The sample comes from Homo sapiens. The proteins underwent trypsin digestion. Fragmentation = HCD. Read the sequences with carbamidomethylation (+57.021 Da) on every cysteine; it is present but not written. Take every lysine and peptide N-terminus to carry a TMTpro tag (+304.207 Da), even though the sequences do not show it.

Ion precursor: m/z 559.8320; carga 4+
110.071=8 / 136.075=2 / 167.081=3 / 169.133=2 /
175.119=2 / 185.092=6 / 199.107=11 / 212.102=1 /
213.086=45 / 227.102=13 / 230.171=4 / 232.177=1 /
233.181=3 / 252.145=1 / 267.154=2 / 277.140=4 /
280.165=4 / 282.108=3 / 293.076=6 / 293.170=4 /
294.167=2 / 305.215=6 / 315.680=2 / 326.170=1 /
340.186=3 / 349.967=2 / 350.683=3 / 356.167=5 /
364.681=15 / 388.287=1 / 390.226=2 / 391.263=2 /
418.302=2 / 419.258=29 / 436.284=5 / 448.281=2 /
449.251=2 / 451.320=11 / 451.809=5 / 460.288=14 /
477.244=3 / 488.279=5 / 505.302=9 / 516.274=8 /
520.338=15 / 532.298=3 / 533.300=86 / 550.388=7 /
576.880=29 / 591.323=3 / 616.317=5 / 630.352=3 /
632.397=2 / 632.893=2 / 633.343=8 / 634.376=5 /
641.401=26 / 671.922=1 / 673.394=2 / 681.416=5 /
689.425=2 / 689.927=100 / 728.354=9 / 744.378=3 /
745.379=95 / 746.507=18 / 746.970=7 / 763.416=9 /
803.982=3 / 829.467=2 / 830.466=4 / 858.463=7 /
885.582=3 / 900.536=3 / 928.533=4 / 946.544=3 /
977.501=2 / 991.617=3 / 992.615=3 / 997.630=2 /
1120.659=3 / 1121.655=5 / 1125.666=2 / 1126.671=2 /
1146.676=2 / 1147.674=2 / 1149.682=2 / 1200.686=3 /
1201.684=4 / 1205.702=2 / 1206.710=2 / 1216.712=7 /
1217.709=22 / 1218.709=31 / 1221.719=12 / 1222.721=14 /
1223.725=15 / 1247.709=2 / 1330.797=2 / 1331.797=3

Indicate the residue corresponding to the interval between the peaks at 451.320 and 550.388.
It works out to 99.068, which fits valine (V) (residue mass 99.068).

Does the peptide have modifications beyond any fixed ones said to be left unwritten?
Modifications to report: none.

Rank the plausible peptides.
NNPDIPELHRPVVK (almost certain, 99%)

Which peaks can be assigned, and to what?
imm. H	110.07
internal PD-28	185.09
internal PE-28	199.11
internal NP	212.10
internal PD	213.09
internal PE	227.10
internal HR	294.17
intact tag	305.22
internal PDI	326.17
internal IPE	340.19
a1	391.26
b1	419.26
y1	451.32
y5^2	451.81
y9^3	460.29
internal PELH	477.24
a2	505.30
b2-17	516.27
y6^2	520.34
b2	533.30
y2	550.39
y7^2	576.88
b3	630.35
y8-18^2	632.40
y8-17^2	632.89
internal PELHR	633.34
y8^2	641.40
y9-17^2	681.42
y9^2	689.93
b4-17	728.35
b4	745.38
y4	746.51
y11^2	803.98
a5	830.47
b5	858.46
y5-17	885.58

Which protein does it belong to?
ATP-dependent DNA helicase DDX31 (DDX31, Q9H8H2), residues 207 to 220.

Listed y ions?
y1, y2, y4, y5, y6, y7, y8, y9 and y11.

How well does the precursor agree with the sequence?
The expected m/z is 559.8319, making the error +0.2 ppm.